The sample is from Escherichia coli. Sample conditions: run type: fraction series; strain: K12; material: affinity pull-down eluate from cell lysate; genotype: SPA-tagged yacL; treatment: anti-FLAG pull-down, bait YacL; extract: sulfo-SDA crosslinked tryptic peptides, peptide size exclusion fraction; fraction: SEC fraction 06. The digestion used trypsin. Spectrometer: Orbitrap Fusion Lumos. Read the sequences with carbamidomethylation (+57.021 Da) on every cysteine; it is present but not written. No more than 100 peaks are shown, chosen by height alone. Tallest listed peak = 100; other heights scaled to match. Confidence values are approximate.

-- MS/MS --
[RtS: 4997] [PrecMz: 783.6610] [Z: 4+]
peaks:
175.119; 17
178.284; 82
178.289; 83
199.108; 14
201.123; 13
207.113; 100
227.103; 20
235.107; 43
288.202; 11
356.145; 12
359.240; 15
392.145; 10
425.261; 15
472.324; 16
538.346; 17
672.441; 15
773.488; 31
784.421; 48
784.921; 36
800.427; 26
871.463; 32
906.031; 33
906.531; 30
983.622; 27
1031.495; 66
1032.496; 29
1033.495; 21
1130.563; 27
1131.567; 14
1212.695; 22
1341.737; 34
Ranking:
- SFLGASGLKPQQVALFEDLVCAMMLHIR (0.90)
Chemical formula: C140H227N37O38S3 | Monoisotopic mass: 3130.6130 Da | Precursor mass error: +0.6 ppm | Intensity explained: 45% | Bonds covered: 9 of 27 | Organism: Escherichia coli | Precursor neutral mass: 3130.615 Da | Residues whose order the peaks leave open: S1-F2, L3-L19
Labelled peaks: 175.12 = y1, 288.20 = y2, 425.26 = y3, 538.35 = y4, 800.43 = y6, 871.46 = y7, 1031.50 = y8, 1130.56 = y9, 235.11 = b2, 207.11 = a2, 392.15 = internal FED, 1032.50 = y8 13C, 1033.50 = y8 13C2, 1131.57 = y9 13C